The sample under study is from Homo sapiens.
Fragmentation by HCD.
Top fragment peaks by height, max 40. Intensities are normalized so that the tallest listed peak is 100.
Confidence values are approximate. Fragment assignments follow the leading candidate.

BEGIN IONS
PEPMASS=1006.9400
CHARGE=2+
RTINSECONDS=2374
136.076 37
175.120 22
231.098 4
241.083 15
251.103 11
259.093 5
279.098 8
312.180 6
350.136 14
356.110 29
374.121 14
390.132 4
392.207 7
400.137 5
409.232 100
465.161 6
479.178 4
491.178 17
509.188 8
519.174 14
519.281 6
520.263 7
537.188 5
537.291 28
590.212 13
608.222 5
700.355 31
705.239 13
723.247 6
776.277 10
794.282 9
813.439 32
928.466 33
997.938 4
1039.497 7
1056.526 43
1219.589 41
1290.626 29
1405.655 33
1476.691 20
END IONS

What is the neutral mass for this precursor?
Take the m/z, subtract 1.00728, multiply what remains by 2, and you get 2011.865 Da.

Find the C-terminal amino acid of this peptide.
Arginine (R)

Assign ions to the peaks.
| m/z | ion |
|---|---|
| 175.120 | y(1) |
| 312.180 | y(2) |
| 409.232 | y(3) |
| 537.291 | y(4) |
| 700.355 | y(5) |
| 813.439 | y(6) |
| 928.466 | y(7) |
| 1056.526 | y(8) |
| 1219.589 | y(9) |
| 1290.626 | y(10) |
| 1405.655 | y(11) |
| 1476.691 | y(12) |
| 259.093 | b(2) |
| 374.121 | b(3) |
| 537.188 | b(4) |
| 608.222 | b(5) |
| 723.247 | b(6) |
| 794.282 | b(7) |
| 392.207 | y(3)-NH3 |
| 519.281 | y(4)-H2O |
| 520.263 | y(4)-NH3 |
| 1039.497 | y(8)-NH3 |
| 241.083 | b(2)-H2O |
| 356.110 | b(3)-H2O |
| 519.174 | b(4)-H2O |
| 590.212 | b(5)-H2O |
| 705.239 | b(6)-H2O |
| 776.277 | b(7)-H2O |
| 231.098 | a(2) |
| 509.188 | a(4) |
| 997.938 | parent-H2O^2 |
| 251.103 | internal DY-CO |
| 279.098 | internal DY |
| 350.136 | internal DYA |
| 465.161 | internal DYAD |
| 479.178 | internal EDYA |
| 136.076 | immonium Y |

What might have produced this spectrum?
EEDYADAYQDLYQPHR [99%]

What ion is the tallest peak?
m/z 409.232 = y(3); the last 3 residues (PHR), charge 1+.

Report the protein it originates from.
Voltage-dependent L-type calcium channel subunit beta-3 (CACNB3, P54284), residues 426 to 441.

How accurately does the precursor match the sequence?
Theory gives m/z 1006.9347; the error is then +5.3 ppm.

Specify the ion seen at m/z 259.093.
Assignment for m/z 259.093: b(2), i.e. the first 2 residues (EE), charge 1+.